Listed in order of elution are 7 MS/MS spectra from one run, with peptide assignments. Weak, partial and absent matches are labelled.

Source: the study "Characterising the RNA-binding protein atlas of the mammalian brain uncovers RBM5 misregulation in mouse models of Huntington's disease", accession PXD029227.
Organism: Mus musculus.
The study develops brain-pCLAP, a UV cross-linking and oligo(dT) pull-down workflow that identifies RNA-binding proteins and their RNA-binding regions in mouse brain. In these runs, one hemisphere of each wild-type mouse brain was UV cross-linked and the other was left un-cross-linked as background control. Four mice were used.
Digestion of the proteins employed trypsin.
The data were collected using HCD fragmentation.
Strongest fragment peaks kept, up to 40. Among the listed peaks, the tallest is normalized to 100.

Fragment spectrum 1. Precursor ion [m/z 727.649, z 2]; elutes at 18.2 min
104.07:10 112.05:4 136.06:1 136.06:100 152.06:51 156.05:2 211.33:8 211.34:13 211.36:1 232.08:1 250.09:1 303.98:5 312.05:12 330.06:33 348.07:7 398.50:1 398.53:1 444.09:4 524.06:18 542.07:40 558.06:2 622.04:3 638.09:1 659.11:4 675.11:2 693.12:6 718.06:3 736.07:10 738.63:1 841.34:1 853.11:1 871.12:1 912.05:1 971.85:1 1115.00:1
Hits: unidentified

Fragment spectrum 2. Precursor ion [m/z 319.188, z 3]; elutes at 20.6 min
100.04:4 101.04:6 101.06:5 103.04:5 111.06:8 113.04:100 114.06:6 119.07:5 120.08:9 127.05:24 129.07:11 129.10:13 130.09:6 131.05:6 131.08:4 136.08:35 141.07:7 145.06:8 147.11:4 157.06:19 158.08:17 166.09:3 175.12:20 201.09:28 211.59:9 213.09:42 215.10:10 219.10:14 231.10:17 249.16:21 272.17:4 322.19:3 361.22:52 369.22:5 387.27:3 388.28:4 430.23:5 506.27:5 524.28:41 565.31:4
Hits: unidentified

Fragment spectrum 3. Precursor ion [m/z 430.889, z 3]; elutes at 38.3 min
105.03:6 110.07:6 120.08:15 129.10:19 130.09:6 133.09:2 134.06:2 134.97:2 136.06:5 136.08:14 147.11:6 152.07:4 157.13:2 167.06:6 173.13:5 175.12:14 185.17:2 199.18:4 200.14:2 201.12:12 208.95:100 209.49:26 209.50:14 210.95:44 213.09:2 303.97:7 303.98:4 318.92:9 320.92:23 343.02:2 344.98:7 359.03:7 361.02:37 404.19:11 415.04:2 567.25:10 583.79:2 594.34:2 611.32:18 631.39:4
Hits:
1) RLPEDLYNDR: 0.65
Matched peaks:
105.03 6 ?
110.07 6 ?
120.08 15 ?
129.10 19 ?
130.09 6 ?
133.09 2 ?
134.06 2 ?
134.97 2 ?
136.06 5 ?
136.08 14 imm Y
147.11 6 ?
152.07 4 ?
157.13 2 ?
167.06 6 ?
173.13 5 ?
175.12 14 y1
185.17 2 ?
199.18 4 ?
200.14 2 ?
201.12 12 ?
208.95 100 ?
209.49 26 ?
209.50 14 ?
210.95 44 ?
213.09 2 ?
303.97 7 ?
303.98 4 ?
318.92 9 ?
320.92 23 ?
343.02 2 ?
344.98 7 ?
359.03 7 ?
361.02 37 ?
404.19 11 y3
415.04 2 ?
567.25 10 y4
583.79 2 ?
594.34 2 ?
611.32 18 b5
631.39 4 ?

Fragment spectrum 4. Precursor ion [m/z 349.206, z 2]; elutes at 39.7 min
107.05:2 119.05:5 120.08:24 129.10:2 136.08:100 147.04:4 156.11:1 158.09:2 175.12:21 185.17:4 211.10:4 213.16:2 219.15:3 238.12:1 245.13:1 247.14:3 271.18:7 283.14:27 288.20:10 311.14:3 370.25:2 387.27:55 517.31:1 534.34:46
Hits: not identified

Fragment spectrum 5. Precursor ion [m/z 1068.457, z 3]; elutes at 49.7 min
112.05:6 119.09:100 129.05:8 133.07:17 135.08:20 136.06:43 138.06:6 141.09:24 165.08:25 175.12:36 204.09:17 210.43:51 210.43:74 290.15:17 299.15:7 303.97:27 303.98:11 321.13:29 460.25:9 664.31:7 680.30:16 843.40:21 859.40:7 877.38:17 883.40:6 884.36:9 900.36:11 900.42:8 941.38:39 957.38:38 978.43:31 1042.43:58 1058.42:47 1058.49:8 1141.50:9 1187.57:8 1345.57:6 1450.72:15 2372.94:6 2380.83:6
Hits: not identified

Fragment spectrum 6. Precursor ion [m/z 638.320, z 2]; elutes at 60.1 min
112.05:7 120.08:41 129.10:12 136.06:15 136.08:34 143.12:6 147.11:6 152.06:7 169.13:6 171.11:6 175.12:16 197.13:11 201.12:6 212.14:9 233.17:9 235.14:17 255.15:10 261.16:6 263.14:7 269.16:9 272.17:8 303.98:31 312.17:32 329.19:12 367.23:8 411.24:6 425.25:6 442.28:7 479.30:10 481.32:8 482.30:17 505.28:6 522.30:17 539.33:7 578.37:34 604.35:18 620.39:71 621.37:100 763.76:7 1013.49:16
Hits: not identified

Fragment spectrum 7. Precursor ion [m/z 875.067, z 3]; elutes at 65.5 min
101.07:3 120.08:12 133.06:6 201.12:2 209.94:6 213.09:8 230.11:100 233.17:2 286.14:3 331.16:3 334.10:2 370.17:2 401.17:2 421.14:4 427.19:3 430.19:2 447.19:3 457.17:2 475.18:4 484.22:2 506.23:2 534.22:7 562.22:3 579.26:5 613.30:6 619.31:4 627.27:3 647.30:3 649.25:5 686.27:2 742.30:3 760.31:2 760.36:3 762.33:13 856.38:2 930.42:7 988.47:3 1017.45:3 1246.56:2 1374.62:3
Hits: no peptide assigned